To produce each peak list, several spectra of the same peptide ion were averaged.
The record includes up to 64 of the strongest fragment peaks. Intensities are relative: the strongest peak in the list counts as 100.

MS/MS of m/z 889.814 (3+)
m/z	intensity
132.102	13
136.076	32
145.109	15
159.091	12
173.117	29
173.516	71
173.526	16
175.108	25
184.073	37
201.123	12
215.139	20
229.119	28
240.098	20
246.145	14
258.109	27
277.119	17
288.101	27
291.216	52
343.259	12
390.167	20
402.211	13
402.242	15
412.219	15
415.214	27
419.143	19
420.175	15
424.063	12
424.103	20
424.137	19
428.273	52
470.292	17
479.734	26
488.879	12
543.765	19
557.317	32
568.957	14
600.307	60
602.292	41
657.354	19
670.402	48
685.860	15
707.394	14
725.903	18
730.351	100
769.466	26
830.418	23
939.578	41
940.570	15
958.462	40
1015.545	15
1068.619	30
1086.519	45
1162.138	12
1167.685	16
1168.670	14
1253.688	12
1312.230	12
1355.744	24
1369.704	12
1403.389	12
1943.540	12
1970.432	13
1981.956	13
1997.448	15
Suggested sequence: (itraq4)-EQEAQVEQLLGMVEGLVLEHK(itraq4) (prob. 99%)
PTMs: an iTRAQ 4-plex tag on the N-terminus and an iTRAQ 4-plex tag on K21 | Calculated monoisotopic mass: 2666.4193 Da | Intensity explained: 41% | Bond coverage: 15 of 20 | Residues whose order the peaks leave open: E1-Q2, E3-A4, V6-E7, G15-L16
Ions assigned:
- 291.22: y1
- 428.27: y2
- 557.32: y3
- 670.40: y4
- 769.47: y5
- 939.58: y7
- 470.29: y7++
- 1068.62: y8
- 1167.69: y9
- 1355.74: y11
- 402.21: b2
- 602.29: b4
- 730.35: b5
- 958.46: b7
- 1086.52: b8
- 1369.70: b11
- 145.11: intact tag
- 940.57: y7 iso1
- 1168.67: y9 iso1

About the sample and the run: Biological source: Plasmodium falciparum. The technique used to fragment the peptides was HCD.